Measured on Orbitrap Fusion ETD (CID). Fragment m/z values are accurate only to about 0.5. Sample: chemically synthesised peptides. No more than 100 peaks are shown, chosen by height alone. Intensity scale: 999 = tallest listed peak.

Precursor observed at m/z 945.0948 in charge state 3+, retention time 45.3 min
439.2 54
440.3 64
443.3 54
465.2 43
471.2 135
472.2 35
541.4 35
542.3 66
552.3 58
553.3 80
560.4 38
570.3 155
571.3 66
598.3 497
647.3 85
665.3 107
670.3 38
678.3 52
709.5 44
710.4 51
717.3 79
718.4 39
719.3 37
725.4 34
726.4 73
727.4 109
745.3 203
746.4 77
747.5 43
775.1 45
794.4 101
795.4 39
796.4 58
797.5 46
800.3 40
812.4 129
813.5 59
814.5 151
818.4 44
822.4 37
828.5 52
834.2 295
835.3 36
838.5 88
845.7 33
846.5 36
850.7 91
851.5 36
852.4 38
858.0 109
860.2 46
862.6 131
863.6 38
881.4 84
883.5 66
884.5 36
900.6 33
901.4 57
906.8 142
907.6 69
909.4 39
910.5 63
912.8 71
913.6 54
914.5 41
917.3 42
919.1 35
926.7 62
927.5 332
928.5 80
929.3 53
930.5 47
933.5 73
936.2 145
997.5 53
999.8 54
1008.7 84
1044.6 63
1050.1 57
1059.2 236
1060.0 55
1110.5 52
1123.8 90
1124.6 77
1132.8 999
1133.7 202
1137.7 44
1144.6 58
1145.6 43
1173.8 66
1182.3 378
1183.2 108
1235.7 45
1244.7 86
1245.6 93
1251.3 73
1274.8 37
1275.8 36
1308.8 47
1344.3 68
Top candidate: DFAHVFTEYGNC[Carbamidomethyl]FTFNHGETLQAK (prob. 0.99)
Modified residues: carbamidomethylation on C12 | Measured neutral mass: 2832.263 Da
Peak identities: b4 471.2; b4 isotope 472.2; y5 560.4; b5 570.3; b5 isotope 571.3; b6 717.3; b6 isotope 718.4; b7 818.4; y14(2+) or y21(3+) 834.2; y22(3+) 858.0; y15(2+) 862.6; y8 883.5; y8 isotope 884.5; y23(3+) 906.8; y9 997.5; y17(2+) 1008.7; y18(2+) 1059.2; b9 1110.5; y19(2+) 1132.8; y10 1144.6; y10 isotope 1145.6; y20(2+) 1182.3; b21(2+) 1244.7; y11 1245.6